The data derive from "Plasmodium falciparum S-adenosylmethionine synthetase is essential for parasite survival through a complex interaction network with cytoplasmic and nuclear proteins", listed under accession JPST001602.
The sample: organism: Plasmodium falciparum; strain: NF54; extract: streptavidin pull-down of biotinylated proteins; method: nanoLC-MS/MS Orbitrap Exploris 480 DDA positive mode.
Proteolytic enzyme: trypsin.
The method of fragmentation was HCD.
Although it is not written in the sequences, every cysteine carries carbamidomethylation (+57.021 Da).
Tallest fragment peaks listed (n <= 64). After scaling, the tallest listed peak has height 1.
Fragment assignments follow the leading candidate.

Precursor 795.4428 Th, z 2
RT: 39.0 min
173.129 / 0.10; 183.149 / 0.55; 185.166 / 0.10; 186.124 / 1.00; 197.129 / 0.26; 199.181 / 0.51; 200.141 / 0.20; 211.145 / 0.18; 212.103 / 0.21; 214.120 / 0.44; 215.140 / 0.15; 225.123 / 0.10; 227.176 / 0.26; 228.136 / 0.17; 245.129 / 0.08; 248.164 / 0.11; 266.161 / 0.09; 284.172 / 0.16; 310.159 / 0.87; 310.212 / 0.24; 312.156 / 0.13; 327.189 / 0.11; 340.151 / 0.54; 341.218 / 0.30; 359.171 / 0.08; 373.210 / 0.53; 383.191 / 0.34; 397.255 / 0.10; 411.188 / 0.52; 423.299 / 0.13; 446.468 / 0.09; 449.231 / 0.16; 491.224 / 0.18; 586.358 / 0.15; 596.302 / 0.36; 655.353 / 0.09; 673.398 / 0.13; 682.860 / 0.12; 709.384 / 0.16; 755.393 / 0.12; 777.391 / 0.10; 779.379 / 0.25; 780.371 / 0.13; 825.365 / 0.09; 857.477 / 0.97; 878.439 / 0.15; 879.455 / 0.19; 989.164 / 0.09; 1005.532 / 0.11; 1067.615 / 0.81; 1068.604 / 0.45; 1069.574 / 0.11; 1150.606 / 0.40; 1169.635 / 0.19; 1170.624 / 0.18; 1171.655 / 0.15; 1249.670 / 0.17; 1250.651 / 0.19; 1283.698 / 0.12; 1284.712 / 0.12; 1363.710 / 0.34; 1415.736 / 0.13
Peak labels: 199.181 (a2+); 227.176 (b2+); 248.164 (y2+); 341.218 (b3+); 449.231 (y4+); 596.302 (y5+); 709.384 (y6+); 779.379 (y7-NH3+); 1150.606 (y8+); 1249.670 (y9+); 1363.710 (y10+)
ID: IINVK[Biotin]SIFSNTK (90%)
Modifications: biotinylation on K5; Calculated monoisotopic mass: 1588.8647 Da; Bonds covered: 7 of 11; Precursor neutral mass: 1588.871 Da; Order not shown by the fragments: K5-S6, S9-N10, T11-K12